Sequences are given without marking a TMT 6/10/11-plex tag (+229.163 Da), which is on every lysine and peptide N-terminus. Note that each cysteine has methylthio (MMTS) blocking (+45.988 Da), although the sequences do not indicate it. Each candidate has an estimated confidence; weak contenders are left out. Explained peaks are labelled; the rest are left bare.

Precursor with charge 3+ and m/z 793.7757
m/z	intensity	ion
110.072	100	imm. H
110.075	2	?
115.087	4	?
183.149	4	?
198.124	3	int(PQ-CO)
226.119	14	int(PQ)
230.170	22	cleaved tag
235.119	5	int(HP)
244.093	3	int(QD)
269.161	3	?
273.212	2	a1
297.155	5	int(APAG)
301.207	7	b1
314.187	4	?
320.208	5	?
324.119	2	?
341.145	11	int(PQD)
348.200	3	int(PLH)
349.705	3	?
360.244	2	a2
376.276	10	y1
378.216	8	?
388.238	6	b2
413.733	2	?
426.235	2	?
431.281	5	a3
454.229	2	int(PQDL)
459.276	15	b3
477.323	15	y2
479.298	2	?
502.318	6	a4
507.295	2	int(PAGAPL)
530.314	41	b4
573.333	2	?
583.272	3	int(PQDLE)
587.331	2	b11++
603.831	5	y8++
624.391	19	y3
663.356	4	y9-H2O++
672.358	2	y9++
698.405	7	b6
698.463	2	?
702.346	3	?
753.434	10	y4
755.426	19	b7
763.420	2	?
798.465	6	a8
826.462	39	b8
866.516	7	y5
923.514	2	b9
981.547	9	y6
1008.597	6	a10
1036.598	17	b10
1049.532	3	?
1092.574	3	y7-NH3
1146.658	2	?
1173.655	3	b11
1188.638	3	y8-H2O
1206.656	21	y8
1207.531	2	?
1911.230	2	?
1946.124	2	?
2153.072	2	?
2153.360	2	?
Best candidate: ASAAPAGAPLHPQDLEFTK, probability 99%
Modified residues: only the fixed ones | Formula: C102[13C]8H173N25[15N]2O31 | Backbone bonds with an ion: 16 of 18 | Organism: Oryctolagus cuniculus | Stretches of unproven order: P5-A6, P12-Q13

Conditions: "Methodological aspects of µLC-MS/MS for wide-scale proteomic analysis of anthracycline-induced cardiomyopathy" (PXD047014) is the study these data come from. The sample was obtained from Oryctolagus cuniculus. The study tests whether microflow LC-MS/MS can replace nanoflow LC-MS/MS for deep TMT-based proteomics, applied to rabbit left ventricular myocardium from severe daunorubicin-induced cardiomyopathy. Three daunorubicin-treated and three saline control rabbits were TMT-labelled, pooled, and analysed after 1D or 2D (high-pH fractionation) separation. Recorded for this sample: strain: New Zealand White; material: left ventricular myocardium; tmt channels: daunorubicin-treated and saline control, 3 animals each. Digestion protease: trypsin. The fragmentation method was HCD, and the measurements were made on Q Exactive.